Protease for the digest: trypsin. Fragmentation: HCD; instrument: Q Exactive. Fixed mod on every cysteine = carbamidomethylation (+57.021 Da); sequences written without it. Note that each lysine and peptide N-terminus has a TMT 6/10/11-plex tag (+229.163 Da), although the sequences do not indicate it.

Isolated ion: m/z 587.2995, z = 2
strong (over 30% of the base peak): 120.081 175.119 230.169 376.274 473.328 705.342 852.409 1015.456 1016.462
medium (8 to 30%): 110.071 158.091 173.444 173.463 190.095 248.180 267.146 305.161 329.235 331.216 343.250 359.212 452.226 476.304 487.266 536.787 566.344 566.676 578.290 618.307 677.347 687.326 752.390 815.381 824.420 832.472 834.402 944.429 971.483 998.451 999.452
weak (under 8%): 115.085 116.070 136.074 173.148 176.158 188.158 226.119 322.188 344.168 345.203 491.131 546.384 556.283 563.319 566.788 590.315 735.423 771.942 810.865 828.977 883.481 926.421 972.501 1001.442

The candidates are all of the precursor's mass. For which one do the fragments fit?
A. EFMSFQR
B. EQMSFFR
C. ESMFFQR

B, i.e. EQMSFFR.

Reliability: very high, 99%
Fragment matches:
120.081	immonium F
158.091	y1-NH3
175.119	y1
230.169	intact tag
305.161	y2-NH3
322.188	y2
331.216	a1
344.168	y5++
359.212	b1
452.226	y3-NH3
487.266	b2
556.283	y4
578.290	parent-H2O++
590.315	a3
618.307	b3
677.347	a4
687.326	y5
705.342	b4
815.381	y6
824.420	a5
834.402	b5-H2O
852.409	b5